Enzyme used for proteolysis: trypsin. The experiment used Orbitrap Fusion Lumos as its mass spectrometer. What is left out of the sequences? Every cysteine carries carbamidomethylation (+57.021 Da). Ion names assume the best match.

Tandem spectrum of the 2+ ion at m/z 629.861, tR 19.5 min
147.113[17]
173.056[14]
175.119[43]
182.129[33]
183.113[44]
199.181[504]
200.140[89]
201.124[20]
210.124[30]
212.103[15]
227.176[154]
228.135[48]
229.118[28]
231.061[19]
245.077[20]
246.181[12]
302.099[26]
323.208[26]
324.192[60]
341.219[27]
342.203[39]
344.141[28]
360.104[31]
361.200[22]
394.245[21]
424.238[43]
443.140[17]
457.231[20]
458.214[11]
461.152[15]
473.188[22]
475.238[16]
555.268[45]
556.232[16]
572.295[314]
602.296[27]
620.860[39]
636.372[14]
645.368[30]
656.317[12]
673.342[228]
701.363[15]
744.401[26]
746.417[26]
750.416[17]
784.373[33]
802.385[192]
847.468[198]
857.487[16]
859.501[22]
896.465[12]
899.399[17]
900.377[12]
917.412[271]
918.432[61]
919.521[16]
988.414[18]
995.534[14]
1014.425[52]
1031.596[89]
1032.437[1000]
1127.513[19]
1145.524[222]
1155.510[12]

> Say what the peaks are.
y1	147.113
y2	246.181
y6	636.372
y7	750.416
y8	847.468
y8^2	424.238
y10	1031.596
b2	228.135
b3	341.219
b2-H2O	210.124
b3-H2O	323.208
b3-NH3	324.192
b4-H2O	394.245
b9-H2O	896.465
b10-H2O	995.534
a2	200.140
p-H2O^2	620.860

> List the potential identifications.
* QVLAPNGSFVVK - 99%
Probably co-isolated: ILDDETPNWR/2 at m/z 629.81, with y1 175.119, b2 227.176, b3 342.203, y2 361.200, b4 457.231, y3 475.238, y4 572.295, y5 673.342, b7 784.373, y6 802.385, y7 917.412, y8 1032.437, y9 1145.524